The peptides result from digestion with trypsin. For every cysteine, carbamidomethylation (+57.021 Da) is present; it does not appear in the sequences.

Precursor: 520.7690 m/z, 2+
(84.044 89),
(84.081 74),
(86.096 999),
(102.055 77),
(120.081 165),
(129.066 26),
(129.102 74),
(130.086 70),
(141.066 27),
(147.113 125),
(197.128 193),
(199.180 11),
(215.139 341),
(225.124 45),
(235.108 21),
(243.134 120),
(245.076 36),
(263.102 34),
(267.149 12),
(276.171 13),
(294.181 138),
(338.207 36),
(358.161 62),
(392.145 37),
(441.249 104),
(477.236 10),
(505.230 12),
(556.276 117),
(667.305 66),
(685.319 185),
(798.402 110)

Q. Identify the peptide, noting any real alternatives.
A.
- ELLEDFFK [99%]

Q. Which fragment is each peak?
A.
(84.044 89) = imm(E-H2O),
(84.081 74) = imm(K-NH3),
(86.096 999) = imm(L/I),
(102.055 77) = a1,
(120.081 165) = imm(F),
(129.066 26) = ?,
(129.102 74) = y1-H2O,
(130.086 70) = y1-NH3,
(141.066 27) = ?,
(147.113 125) = y1,
(197.128 193) = ?,
(199.180 11) = ?,
(215.139 341) = a2,
(225.124 45) = b2-H2O,
(235.108 21) = internal-DF-CO,
(243.134 120) = b2,
(245.076 36) = internal-ED,
(263.102 34) = internal-DF,
(267.149 12) = ?,
(276.171 13) = y2-H2O,
(294.181 138) = y2,
(338.207 36) = b3-H2O,
(358.161 62) = internal-LED,
(392.145 37) = internal-EDF,
(441.249 104) = y3,
(477.236 10) = ?,
(505.230 12) = internal-LEDF,
(556.276 117) = y4,
(667.305 66) = y5-H2O,
(685.319 185) = y5,
(798.402 110) = y6